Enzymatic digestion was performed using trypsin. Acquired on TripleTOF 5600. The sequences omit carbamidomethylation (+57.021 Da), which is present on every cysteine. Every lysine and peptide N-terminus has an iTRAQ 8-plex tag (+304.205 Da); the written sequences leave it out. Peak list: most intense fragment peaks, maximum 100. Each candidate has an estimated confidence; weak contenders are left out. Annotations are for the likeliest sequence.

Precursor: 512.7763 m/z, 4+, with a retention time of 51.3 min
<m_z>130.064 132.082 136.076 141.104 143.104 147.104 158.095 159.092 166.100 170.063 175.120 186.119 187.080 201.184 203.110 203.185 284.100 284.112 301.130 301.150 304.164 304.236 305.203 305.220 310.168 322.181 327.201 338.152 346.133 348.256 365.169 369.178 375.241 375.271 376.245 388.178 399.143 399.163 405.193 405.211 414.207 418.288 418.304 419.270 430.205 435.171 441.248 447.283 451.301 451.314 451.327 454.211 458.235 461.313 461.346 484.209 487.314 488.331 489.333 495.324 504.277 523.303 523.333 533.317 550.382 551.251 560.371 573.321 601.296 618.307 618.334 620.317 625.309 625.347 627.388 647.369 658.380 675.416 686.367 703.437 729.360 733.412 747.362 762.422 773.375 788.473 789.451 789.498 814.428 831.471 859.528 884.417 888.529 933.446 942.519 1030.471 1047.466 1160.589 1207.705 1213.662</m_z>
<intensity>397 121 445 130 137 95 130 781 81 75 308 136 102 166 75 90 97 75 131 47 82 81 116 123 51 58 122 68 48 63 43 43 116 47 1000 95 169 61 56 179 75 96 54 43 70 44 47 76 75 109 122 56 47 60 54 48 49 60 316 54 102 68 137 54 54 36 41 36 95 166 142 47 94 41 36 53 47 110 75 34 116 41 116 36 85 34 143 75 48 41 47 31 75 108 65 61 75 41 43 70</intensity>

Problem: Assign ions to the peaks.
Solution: 175.120 is y1; 304.164 is y2; 405.211 is y3; 203.110 is y3++; 504.277 is y4; 747.362 is y6; 933.446 is y7; 1047.466 is y8; 1160.589 is y9; 376.245 is b1; 489.333 is b2; 675.416 is b3; 789.451 is b4; 888.529 is b5; 158.095 is y1-NH3; 388.178 is y3-NH3; 601.296 is y5-NH3; 301.150 is y5-NH3++; 729.360 is y6-H2O; 1030.471 is y8-NH3; 348.256 is a1; 461.346 is a2; 327.201 is int. NVI; 441.248 is int. NVIN; 159.092 is immonium W

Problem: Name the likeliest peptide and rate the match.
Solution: AIWNVINWENVTER (almost certain)

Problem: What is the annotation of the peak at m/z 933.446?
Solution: The signal at m/z 933.446 is annotated y7: the last 7 residues (WENVTER), charge 1+.

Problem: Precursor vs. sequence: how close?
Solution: The error is -1.6 ppm, given a calculated m/z of 512.7771.